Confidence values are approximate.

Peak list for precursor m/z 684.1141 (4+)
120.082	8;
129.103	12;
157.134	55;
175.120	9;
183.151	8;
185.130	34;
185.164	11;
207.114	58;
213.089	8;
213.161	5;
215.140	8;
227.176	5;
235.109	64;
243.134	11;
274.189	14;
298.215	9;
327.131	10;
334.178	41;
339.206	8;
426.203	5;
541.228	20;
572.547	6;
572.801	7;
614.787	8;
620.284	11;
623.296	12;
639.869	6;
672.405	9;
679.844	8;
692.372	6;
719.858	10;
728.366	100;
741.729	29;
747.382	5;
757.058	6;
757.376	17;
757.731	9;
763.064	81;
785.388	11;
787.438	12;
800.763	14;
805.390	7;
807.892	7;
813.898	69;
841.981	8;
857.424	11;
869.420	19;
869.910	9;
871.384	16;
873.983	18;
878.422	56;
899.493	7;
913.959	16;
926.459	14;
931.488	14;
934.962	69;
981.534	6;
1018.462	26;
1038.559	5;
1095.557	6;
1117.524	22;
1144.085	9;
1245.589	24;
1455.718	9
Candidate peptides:
* SFVLPDNVDPTKVTASM(+15.99)KDGVLEVR | 0.90
Molecular formula: C119H197N31O40S; Calculated mass: 2732.4055 Da; Share of listed intensity explained: 34%; Cleavages seen: 11 of 24; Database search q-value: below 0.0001; From protein: Hsp20/alpha crystallin family protein (C3Y92_06050, A0A4P6HJQ2); Measured neutral mass: 2732.427 Da
Fragment annotation:
175.120 → y1 +R
274.189 → y2 +V
672.405 → y6
787.438 → y7 +D
873.983 → y16²⁺
931.488 → y17²⁺ +D
692.372 → y19³⁺ +NV
1095.557 → y20²⁺ +D
1144.085 → y21²⁺ +P
763.064 → y21³⁺
800.763 → y22³⁺ +L
235.109 → b2 +SF
334.178 → b3 +V
841.981 → y16-CH4SO²⁺
899.493 → y17-CH4SO²⁺
207.114 → a2
327.131 → internal PDN
426.203 → internal PDNV
541.228 → internal PDNVD
120.082 → immonium F
Probably mixed in: AILEGNPIQVFNHGQMER, charge 3, m/z 685.02; its peaks: b2 185.130, b3 298.215, y5 620.284, y8 1018.462, y9 1117.524, y10 1245.589, y12 1455.718

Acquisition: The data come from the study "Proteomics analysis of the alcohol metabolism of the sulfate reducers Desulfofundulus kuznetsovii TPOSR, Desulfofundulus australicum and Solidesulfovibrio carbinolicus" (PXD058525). The sample: material: cells; genotype: wild type; treatment: electron donor: ethanol; dose: 20 mM; medium: sulfate basal medium with cobalt and vitamin B12; time: mid-exponential phase. enzyme=trypsin. Peptides were fragmented with HCD and the spectra were recorded on Orbitrap Exploris 480.